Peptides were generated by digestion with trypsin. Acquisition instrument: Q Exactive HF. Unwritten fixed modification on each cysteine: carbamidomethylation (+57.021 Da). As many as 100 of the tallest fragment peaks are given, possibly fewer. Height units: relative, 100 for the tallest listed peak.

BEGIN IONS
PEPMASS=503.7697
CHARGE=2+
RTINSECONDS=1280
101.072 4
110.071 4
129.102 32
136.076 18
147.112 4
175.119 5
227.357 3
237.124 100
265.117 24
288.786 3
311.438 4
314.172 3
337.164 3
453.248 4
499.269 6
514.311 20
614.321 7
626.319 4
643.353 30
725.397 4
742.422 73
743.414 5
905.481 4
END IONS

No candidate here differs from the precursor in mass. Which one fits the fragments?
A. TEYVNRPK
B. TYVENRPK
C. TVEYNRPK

Best fit: B
Matches (b and y ions) = 4 for A, 7 for B and 4 for C.

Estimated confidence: 0.99
Matched peaks: 147.112 is y1+, 514.311 is y4+, 643.353 is y5+, 742.422 is y6+, 905.481 is y7+, 453.248 is y7++, 265.117 is b2+, 129.102 is y1-H2O+, 626.319 is y5-NH3+, 725.397 is y6-NH3+, 237.124 is a2+, 136.076 is imm. Y